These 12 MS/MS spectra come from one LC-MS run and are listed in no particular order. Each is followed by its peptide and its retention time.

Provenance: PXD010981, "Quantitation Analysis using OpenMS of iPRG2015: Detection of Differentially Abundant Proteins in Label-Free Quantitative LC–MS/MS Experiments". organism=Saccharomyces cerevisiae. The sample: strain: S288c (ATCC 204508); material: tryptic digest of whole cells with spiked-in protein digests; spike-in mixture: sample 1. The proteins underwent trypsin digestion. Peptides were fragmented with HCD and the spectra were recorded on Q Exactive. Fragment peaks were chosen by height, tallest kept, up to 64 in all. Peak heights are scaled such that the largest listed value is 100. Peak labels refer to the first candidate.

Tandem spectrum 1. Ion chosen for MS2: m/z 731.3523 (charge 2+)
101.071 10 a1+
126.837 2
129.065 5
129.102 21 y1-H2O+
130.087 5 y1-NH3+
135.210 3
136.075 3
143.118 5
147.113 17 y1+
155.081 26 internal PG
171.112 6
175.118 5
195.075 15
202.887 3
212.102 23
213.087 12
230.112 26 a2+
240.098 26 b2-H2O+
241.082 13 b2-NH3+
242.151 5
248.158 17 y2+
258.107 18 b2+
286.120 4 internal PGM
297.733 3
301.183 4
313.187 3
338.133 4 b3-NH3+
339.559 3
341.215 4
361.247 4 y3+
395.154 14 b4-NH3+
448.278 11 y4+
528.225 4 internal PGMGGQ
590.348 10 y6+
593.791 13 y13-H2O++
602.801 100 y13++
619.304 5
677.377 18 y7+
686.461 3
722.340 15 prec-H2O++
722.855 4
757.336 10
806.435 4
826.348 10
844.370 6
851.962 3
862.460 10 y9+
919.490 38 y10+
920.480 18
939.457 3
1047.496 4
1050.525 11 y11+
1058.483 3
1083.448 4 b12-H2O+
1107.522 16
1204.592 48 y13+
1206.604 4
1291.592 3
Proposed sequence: QEPGMGGQSAASLTK
Certainty: 99%
Retention time: 43.0 min

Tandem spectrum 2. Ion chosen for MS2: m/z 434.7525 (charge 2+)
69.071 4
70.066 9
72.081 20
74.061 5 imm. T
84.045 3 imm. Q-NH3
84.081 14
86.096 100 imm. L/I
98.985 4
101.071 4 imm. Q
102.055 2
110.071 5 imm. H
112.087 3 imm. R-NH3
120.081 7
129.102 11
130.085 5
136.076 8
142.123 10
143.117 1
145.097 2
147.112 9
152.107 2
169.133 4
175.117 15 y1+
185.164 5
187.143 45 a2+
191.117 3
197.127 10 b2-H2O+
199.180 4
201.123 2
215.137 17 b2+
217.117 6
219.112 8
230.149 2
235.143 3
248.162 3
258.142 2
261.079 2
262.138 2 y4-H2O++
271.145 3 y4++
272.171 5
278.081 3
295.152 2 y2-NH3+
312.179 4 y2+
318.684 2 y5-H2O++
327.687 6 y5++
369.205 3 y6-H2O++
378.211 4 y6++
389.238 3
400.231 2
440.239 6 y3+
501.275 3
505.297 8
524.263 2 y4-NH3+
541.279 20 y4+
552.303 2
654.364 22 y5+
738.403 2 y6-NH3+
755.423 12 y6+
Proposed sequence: ITLTQHR
Certainty: 99%
Retention time: 24.1 min

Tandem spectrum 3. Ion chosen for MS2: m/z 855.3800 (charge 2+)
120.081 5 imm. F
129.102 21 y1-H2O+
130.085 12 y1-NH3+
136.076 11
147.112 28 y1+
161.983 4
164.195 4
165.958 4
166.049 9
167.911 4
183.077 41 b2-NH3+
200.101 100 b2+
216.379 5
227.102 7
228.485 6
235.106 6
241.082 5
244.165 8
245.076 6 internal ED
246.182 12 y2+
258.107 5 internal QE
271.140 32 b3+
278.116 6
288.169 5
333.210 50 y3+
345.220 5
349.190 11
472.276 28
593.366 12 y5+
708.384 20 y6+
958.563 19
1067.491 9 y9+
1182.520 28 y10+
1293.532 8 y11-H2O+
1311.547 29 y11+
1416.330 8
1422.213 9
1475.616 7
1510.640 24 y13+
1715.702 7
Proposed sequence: AQAQEDEDDDFISVK
Certainty: 99%
Retention time: 58.1 min

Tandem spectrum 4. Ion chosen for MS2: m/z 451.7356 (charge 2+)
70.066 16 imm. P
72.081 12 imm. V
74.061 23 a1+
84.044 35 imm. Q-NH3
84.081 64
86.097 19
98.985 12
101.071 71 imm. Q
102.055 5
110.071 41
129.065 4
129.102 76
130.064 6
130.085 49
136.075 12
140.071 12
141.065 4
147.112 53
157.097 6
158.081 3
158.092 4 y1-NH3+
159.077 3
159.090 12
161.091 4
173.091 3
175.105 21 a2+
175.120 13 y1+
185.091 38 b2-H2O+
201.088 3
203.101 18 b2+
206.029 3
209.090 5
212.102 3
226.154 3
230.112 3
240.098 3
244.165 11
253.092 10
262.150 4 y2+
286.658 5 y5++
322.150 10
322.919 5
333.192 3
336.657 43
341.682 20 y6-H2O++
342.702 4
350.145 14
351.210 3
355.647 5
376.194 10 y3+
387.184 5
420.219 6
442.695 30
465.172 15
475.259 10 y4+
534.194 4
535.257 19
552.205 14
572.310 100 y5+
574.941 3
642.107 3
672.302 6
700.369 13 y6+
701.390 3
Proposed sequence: TTQPVNSR
Certainty: 99%
Retention time: 11.9 min

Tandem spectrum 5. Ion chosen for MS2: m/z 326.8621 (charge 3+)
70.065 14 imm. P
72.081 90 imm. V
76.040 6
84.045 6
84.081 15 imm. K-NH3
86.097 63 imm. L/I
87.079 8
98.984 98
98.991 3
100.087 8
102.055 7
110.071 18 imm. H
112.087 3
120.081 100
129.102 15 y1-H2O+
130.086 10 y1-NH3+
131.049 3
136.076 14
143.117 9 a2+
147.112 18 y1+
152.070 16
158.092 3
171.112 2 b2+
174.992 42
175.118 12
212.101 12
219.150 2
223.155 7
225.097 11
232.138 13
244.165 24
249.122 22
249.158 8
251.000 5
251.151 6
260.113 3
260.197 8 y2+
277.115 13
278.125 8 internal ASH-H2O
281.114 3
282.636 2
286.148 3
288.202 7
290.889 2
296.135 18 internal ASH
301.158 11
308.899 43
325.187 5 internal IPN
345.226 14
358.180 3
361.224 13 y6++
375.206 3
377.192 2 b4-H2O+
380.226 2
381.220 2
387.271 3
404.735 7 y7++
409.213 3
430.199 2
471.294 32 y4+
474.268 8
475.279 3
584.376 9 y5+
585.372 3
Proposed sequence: VASHIPNLK
Certainty: 99%
Retention time: 39.5 min

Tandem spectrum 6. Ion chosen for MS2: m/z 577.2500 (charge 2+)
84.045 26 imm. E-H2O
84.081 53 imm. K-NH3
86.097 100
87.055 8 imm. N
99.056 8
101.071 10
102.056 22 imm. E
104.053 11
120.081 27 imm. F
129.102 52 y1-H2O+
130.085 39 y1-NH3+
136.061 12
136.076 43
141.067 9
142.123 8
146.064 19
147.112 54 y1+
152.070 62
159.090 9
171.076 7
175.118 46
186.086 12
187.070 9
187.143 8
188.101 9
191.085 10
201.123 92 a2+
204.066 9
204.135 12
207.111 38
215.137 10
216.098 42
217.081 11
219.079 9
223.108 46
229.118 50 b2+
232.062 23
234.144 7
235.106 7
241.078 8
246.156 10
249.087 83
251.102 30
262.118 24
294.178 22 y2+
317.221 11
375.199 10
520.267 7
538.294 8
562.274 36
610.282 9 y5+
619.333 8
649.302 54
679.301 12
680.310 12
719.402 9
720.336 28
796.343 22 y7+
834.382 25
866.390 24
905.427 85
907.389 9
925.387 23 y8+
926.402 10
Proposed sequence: VEEGESNDFK
Certainty: 99%
Retention time: 27.1 min

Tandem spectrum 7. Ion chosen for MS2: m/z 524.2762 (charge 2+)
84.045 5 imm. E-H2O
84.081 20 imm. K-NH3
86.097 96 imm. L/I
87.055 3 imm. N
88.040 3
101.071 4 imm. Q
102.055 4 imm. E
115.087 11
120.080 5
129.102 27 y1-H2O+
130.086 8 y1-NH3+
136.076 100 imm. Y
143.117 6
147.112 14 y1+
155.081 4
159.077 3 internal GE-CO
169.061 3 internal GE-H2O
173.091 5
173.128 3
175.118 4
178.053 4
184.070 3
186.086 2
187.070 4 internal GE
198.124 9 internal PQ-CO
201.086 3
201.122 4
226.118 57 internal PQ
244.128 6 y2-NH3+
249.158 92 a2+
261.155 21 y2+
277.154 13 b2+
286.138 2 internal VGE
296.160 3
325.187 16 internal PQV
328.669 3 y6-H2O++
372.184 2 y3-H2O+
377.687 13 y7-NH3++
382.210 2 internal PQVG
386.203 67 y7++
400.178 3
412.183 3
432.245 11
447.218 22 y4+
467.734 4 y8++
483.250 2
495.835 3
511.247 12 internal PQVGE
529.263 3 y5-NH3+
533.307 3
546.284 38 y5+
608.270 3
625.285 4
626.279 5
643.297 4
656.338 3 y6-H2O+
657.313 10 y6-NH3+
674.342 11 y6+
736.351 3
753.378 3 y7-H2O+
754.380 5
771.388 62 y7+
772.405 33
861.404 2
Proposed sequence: IYPQVGENK
Certainty: 99%
Retention time: 36.4 min

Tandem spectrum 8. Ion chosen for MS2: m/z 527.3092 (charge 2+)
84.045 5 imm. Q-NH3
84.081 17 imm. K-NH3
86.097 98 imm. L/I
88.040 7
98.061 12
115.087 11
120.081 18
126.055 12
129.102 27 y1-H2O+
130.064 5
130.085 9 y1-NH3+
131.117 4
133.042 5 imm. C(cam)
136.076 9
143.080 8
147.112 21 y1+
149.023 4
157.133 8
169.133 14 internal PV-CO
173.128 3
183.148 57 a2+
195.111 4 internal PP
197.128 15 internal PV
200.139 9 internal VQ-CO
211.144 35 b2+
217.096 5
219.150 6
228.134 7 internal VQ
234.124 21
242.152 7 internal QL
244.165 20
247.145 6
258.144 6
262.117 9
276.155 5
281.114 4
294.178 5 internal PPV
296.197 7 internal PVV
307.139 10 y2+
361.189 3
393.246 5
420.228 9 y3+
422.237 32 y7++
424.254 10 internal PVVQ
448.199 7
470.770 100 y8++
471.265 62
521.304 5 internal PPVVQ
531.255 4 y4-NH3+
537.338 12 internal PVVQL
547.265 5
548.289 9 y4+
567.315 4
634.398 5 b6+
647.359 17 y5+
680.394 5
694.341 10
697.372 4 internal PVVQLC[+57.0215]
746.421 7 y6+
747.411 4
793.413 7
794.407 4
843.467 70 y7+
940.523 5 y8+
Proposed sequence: IPPVVQLC[+57.0215]K
Certainty: 99%
Retention time: 61.7 min

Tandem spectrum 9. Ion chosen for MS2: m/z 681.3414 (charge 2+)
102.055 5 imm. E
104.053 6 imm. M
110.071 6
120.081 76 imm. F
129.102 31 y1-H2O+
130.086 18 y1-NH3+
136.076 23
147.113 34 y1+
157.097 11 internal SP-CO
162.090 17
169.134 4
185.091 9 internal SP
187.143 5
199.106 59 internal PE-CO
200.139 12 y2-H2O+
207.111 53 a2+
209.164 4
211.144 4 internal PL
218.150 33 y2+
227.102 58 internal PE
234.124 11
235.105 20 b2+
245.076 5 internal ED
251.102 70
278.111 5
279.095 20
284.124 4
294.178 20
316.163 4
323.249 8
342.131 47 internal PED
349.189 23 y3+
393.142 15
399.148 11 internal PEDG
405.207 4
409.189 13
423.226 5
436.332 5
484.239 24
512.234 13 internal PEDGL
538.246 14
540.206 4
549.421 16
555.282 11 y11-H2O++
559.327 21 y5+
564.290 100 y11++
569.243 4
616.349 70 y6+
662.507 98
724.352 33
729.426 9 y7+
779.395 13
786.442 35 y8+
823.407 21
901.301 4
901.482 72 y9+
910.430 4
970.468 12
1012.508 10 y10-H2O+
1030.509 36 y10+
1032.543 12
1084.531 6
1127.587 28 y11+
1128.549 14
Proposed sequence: FSPEDGLGPLMAK
Certainty: 99%
Retention time: 79.8 min

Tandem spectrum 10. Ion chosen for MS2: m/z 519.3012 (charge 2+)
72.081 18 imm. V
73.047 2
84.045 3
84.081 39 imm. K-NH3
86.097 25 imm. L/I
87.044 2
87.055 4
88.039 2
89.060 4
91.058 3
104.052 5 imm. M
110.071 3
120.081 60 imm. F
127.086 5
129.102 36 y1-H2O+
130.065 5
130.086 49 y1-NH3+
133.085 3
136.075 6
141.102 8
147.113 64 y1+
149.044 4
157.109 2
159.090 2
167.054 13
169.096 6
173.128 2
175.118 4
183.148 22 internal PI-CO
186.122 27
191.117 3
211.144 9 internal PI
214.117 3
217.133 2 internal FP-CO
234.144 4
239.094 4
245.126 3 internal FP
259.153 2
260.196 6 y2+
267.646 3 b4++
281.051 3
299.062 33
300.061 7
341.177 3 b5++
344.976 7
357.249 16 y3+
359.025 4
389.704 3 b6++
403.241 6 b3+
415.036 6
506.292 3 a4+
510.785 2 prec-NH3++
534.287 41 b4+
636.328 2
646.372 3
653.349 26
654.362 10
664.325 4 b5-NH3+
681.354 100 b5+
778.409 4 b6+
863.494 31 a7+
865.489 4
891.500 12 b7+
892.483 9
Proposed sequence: RFVMFPIK
Certainty: 99%
Retention time: 71.7 min

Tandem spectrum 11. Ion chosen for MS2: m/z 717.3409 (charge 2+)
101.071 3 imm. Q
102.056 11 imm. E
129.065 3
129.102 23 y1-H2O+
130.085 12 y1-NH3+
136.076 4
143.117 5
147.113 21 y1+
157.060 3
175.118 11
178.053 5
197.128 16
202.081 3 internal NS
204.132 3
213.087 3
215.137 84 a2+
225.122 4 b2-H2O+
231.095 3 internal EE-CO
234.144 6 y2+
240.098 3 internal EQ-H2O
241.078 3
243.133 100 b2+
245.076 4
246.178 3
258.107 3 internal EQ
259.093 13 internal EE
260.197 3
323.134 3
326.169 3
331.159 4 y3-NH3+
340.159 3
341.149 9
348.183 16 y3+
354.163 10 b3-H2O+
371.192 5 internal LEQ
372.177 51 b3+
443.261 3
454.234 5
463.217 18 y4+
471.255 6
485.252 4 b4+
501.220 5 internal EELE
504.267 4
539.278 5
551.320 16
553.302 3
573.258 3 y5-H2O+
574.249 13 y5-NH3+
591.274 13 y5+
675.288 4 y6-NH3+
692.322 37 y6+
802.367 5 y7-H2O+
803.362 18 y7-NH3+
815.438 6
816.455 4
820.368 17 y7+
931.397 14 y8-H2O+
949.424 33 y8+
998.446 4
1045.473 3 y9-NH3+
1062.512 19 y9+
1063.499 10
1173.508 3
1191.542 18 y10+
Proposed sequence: LEELEQTQDNSK
Certainty: 99%
Retention time: 33.8 min

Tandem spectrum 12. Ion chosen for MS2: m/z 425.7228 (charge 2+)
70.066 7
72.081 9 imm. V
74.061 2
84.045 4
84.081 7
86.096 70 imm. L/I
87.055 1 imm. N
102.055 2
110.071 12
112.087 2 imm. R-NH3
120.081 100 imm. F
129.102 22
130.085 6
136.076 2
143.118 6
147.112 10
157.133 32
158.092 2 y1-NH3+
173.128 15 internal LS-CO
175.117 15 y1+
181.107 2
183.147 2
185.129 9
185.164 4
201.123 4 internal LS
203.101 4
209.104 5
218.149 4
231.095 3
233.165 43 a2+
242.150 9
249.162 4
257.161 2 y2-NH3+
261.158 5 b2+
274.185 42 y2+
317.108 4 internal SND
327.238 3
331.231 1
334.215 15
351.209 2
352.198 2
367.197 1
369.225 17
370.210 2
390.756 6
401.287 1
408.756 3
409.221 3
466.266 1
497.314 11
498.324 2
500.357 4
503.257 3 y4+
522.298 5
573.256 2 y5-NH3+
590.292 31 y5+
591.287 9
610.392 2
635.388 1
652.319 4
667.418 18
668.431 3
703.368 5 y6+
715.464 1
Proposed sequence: FLSNDVR
Certainty: 98%
Likely interfering peptide: AIGIKPPR (2+), giving b2+ = 185.129 | b3+ = 242.150 | y3+ = 369.225 | y4+ = 497.314 | y6+ = 667.418
Retention time: 37.5 min